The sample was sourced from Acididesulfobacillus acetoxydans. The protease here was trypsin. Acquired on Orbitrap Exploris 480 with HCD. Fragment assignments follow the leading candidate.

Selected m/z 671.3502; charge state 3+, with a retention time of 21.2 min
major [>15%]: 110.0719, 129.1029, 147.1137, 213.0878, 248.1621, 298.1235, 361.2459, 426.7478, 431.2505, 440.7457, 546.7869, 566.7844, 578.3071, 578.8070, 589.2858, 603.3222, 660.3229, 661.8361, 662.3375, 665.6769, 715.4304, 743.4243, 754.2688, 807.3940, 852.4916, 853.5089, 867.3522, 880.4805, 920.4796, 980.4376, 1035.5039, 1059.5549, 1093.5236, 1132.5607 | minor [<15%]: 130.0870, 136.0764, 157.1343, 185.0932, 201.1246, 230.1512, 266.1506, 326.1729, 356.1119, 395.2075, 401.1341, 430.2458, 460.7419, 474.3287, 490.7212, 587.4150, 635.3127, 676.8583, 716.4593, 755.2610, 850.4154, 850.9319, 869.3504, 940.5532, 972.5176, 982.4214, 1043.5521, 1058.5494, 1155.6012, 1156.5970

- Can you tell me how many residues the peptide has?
  18 amino acid residues.

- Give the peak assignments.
  imm(H)	110.0719
imm(Y)	136.0764
int PD-CO	185.0932
int PD	213.0878
int PDL	326.1729
y3	395.2075
b8++	440.7457
y8++	460.7419
b10++	546.7869
y10++	566.7844
y5	589.2858
b11++	603.3222
y11++	635.3127
y6	660.3229
precursor-NH3+++	665.6769
b12++	676.8583
a7	715.4304
b7	743.4243
y7	807.3940
y15++	850.4154
a8	852.4916
b8	880.4805
y8	920.4796
y9	1035.5039
y10	1132.5607

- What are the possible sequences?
  1. GRVPVYAHPDLFAGHYGR [firm, 99%]

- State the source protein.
  Metallo-beta-lactamase super protein (DEACI_0683, A0A8S0WLJ8), residues 84 to 101.

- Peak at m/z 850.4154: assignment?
  Ion y15++ is the peak at m/z 850.4154: the last 15 residues (PVYAHPDLFAGHYGR), charge 2+.

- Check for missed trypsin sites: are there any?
  The number of missed sites is 1: after R2.